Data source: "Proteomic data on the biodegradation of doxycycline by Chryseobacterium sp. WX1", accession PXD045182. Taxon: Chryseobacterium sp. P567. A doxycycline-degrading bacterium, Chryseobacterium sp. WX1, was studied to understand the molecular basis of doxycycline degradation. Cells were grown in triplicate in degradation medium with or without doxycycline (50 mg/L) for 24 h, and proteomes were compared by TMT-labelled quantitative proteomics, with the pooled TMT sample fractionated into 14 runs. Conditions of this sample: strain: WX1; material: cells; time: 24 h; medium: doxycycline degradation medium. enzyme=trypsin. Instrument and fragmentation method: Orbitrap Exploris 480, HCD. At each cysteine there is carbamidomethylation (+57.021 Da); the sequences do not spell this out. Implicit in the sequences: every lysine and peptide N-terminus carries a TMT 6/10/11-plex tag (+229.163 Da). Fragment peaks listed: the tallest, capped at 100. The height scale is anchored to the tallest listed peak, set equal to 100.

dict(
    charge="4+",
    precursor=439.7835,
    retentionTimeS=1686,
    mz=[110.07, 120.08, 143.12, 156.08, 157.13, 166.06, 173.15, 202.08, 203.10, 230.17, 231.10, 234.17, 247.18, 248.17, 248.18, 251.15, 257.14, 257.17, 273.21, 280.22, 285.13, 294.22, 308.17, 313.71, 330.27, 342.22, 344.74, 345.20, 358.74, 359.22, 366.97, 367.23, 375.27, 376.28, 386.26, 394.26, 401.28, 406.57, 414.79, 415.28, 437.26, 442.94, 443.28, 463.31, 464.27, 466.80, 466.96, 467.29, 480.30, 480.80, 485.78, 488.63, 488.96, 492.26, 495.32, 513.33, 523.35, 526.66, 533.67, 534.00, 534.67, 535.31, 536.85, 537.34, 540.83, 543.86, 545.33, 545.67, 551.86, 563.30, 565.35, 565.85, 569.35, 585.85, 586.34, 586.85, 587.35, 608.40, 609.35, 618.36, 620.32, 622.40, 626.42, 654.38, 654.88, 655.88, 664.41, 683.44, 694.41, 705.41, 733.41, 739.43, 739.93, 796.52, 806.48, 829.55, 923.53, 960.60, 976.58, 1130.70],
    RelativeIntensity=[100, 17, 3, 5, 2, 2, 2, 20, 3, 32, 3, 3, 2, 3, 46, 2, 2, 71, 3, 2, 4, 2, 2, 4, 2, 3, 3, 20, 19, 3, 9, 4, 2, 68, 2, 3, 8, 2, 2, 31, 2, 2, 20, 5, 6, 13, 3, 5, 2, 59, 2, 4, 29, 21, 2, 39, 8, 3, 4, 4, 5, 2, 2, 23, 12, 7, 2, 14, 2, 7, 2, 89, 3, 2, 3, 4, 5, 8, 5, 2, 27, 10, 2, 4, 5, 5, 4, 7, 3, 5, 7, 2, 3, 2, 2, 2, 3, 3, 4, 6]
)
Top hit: KEIMIGIHK (confidence 99%)
Precursor mass error: -0.0 ppm; Intensity explained: 55%; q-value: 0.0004; Precursor neutral mass: 1755.105 Da; Termini: one end was not made by the enzyme
Fragment assignments:
376.28,y(1) +K
513.33,y(2) +H
257.17,y(2)^2
626.42,y(3) +I
313.71,y(3)^2
683.44,y(4) +G
342.22,y(4)^2
796.52,y(5) +I
294.22,b(1)^2 +K
358.74,b(2)^2 +E
829.55,b(3) +I
415.28,b(3)^2
960.60,b(4) +M
480.80,b(4)^2
537.34,b(5)^2 +I
1130.70,b(6) +G
565.85,b(6)^2
622.40,b(7)^2 +I
495.32,y(2)-18
251.15,internal IH
308.17,internal GIH
110.07,imm. H
230.17,tag ion